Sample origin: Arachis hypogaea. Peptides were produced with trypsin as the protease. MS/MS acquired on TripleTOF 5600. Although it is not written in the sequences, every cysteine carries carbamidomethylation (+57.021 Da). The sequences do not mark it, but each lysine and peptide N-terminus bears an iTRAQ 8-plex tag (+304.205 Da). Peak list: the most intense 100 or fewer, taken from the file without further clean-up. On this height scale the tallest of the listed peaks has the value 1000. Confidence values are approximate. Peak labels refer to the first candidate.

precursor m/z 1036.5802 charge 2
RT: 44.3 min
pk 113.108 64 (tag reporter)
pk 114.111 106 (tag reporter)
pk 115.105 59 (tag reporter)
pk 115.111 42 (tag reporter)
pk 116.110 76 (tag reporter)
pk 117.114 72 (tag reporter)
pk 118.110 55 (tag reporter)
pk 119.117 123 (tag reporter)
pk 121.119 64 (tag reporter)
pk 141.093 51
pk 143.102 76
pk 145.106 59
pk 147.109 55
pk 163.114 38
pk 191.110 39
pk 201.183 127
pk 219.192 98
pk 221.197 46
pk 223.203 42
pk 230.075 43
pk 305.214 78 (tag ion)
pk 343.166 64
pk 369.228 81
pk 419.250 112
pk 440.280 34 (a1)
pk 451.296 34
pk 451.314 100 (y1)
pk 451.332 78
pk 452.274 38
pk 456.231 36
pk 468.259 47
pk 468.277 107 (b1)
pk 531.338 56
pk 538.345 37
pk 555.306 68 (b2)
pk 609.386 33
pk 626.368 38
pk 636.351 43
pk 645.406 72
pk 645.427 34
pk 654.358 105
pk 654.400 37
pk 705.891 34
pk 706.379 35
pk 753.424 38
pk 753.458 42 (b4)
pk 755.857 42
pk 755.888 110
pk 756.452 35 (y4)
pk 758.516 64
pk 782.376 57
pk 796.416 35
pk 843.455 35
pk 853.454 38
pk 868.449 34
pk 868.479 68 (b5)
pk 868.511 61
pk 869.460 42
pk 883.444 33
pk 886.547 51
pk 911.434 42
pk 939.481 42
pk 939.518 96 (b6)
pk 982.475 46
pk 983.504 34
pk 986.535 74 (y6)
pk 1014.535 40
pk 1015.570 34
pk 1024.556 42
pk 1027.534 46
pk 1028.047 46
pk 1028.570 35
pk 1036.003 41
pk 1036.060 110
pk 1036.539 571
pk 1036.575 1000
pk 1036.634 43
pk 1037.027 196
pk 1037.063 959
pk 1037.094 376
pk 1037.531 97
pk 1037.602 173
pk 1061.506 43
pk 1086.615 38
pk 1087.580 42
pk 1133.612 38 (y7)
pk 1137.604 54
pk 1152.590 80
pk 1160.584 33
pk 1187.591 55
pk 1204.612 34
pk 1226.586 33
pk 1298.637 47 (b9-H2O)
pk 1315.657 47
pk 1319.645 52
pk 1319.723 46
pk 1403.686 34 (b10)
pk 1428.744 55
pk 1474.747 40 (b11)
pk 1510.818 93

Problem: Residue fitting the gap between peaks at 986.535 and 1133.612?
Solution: The residue matching the gap of 147.077 is phenylalanine (F), residue mass 147.068.

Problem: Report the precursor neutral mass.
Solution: First m/z − 1.00728, then × 2: 2071.146 Da.

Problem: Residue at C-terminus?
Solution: Lysine, written K.

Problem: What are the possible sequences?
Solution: YSVVDAFTESAFK (confident, 99%)

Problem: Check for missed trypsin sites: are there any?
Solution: Count: 0.

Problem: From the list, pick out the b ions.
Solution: b1, b2, b4, b5, b6, b10 and b11.

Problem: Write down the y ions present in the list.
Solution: y1, y4, y6 and y7.